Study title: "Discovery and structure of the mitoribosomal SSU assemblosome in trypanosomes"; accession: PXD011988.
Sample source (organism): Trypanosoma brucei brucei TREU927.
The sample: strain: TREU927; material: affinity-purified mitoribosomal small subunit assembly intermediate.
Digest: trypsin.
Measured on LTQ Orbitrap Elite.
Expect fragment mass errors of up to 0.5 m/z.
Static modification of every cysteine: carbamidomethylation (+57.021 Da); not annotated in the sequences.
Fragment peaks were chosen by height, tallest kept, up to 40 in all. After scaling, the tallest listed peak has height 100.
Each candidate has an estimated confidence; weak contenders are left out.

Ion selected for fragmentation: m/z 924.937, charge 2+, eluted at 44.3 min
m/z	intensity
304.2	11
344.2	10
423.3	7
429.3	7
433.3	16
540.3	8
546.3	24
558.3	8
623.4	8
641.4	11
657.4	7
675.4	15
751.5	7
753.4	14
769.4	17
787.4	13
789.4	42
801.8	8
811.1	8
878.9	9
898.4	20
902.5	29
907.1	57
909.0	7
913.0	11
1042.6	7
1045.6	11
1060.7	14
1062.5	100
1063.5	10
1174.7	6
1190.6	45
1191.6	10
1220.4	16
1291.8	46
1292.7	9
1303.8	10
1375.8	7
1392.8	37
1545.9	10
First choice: VEDLTTQCLNELEER (very high, 99%)
Annotated peaks:
- y8, 1062.5
- y10, 1291.8
- y9, 1190.6
- y6, 789.4
- y11, 1392.8
- y7, 902.5
- y4, 546.3
- b7-H2O, 769.4
- y3, 433.3
- y5, 675.4
- y12²⁺, 753.4
- b7, 787.4
- y2, 304.2
- b6-H2O, 641.4
- b3, 344.2
- y9+i, 1191.6
- b11, 1303.8
- y8+i, 1063.5
- b13, 1545.9
- y10+i, 1292.7
- y13²⁺, 811.1
- b5, 558.3
- b5-H2O, 540.3
- y11-NH3, 1375.8
- b9-H2O, 1042.6
- y5-H2O, 657.4
- a4, 429.3
- b10, 1174.7